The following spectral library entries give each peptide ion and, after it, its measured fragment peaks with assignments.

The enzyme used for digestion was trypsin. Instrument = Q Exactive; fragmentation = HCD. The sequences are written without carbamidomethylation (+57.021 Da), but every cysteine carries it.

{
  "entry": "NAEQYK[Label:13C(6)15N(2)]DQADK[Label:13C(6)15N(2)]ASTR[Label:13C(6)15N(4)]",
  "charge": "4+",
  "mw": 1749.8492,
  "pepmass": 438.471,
  "peak_list": [[101.0716, 188, "Q immonium"], [102.0557, 215, "E immonium"], [110.0718, 143], [120.0814, 84], [124.0396, 84], [129.1027, 156], [136.0760, 601, "Y immonium"], [137.1167, 978], [141.0665, 105], [155.1274, 144], [157.1339, 999], [158.0930, 139, "a2"], [169.0611, 123, "b2-NH3"], [185.1282, 409, "y1"], [197.1294, 148], [199.1805, 129], [217.0821, 85], [234.1337, 107], [271.9280, 161], [281.0776, 186], [289.9378, 187], [290.6812, 117, "y5^2"], [300.1552, 98], [348.1926, 86, "y6^2"], [373.2083, 272, "y3"], [383.7135, 89, "y7^2"], [399.2243, 124], [416.2069, 104], [444.2447, 370, "y4"], [473.5792, 200], [473.9085, 417], [505.2548, 126, "y9^2"], [516.5963, 123], [530.2526, 121], [573.3101, 103, "y10^2"], [580.3514, 93, "y5"], [629.3138, 289], [649.2531, 174], [693.3140, 471], [695.3762, 92, "y6"]]
}
Confidence: 99%

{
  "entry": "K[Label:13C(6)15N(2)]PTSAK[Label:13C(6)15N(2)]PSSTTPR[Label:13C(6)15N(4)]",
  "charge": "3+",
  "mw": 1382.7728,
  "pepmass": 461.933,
  "peak_list": [[108.1189, 55], [110.0722, 20], [120.0812, 26], [137.1168, 716], [149.0450, 19], [157.0975, 22], [167.0557, 144], [171.1130, 68], [181.0981, 27], [185.1280, 53, "y1"], [208.1535, 63], [216.1452, 24], [225.0434, 24], [234.1699, 58, "b2"], [242.1138, 30], [264.1567, 25], [268.1300, 60], [273.0215, 22], [339.1656, 56], [341.0207, 54], [357.1771, 63, "PTSA internal"], [359.0288, 999], [378.2002, 71, "y7^2"], [416.5630, 26, "y12^3"], [429.0901, 417], [445.1181, 48], [456.2601, 56, "prec-NH3^3"], [484.2732, 22, "y4"], [493.2889, 76, "b5"], [571.3065, 85, "y5"], [575.8115, 58, "y11^2"], [624.3394, 168, "y12^2"], [629.3920, 23, "b6"], [658.3375, 109, "y6"], [711.3622, 20], [737.3736, 48, "y7-H2O"], [754.3856, 19], [755.3943, 477, "y7"], [891.4969, 20, "y8"], [962.5411, 19, "y9"]]
}
Confidence: 99%

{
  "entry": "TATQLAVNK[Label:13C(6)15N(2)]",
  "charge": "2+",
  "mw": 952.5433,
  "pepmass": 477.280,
  "peak_list": [[101.0717, 283, "Q immonium"], [102.0556, 96], [110.0719, 102], [119.0821, 163], [120.0813, 708], [129.1027, 185], [131.0819, 172], [136.0759, 157], [137.1039, 169], [137.1167, 584, "y1-H2O"], [143.1183, 83], [145.0975, 999, "a2"], [155.1275, 283, "y1"], [159.0770, 112], [173.0924, 529, "b2"], [175.1196, 78], [185.1277, 161, "LA internal"], [191.1183, 75], [195.0768, 92], [212.1035, 91, "TQ-H2O internal"], [230.1139, 296, "TQ internal"], [234.1336, 133], [241.9978, 75], [251.1031, 89], [252.1429, 103, "y2-NH3"], [269.1706, 401, "y2"], [284.1961, 260, "LAV internal"], [343.1989, 116, "TQL internal"], [368.2386, 188, "y3"], [414.2368, 107, "ATQL internal"], [439.2760, 239, "y4"], [552.3604, 296, "y5"], [588.2678, 94], [663.3936, 98, "y6-NH3"], [680.4169, 76, "y6"], [693.3073, 77], [701.3468, 86], [781.4698, 233, "y7"], [782.4623, 83], [797.4058, 93]]
}
Confidence: 99%

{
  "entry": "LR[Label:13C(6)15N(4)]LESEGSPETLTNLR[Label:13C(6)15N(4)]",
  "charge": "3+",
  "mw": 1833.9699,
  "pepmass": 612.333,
  "peak_list": [[102.0557, 186, "E immonium"], [120.0815, 218], [127.0870, 335], [136.0761, 321], [137.1167, 250], [143.1182, 999], [155.0817, 245], [171.1132, 295], [185.1280, 308, "y1"], [187.1082, 394], [187.1449, 122], [199.1079, 368, "PE-CO internal"], [199.1805, 153], [217.0822, 123, "ES internal"], [227.1029, 460, "PE internal"], [328.1486, 127, "PET internal"], [467.2560, 154], [468.2641, 317, "y8-H2O^2"], [477.2693, 379, "y8^2"], [496.8016, 306], [503.2948, 220], [513.3032, 616, "y4"], [517.7513, 122], [522.3306, 124, "b4"], [547.2925, 125], [626.3876, 378, "y5"], [650.3639, 249], [727.4343, 803, "y6"], [738.4034, 161, "b6"], [779.4075, 198], [795.4255, 356, "b7"], [838.4691, 220, "y7-H2O"], [854.4612, 445, "a8"], [856.4769, 418, "y7"], [864.4479, 285, "b8-H2O"], [882.4545, 680, "b8"], [894.4139, 231], [895.5622, 245], [953.5284, 336, "y8"], [1052.5009, 479]]
}
Confidence: 99%

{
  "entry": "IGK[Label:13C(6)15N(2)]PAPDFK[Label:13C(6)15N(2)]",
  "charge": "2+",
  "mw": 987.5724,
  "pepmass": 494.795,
  "peak_list": [[101.0715, 66], [102.0556, 52], [110.0719, 180], [115.0873, 40], [120.0813, 718, "F immonium"], [129.0661, 44], [129.1027, 57], [133.0433, 72], [136.0759, 391], [137.1041, 144], [137.1167, 999, "y1-H2O"], [141.1030, 69], [143.1182, 62, "a2"], [155.1273, 204, "y1"], [169.0977, 93], [172.1154, 45], [175.1194, 93], [178.0532, 40], [185.1281, 141], [194.1383, 405], [197.1285, 72], [210.0252, 107], [213.0875, 65], [217.1373, 125], [242.1504, 54], [245.1321, 45], [264.1568, 43], [265.1186, 49], [282.1809, 80], [293.1131, 41], [302.1957, 258, "y2"], [353.2187, 94], [381.1768, 64, "PAPD internal"], [514.2776, 209, "y4"], [632.3353, 55], [640.2952, 99], [682.3653, 253, "y6"], [711.3259, 106], [745.4214, 127], [875.4886, 51, "y8"]]
}
Confidence: 99%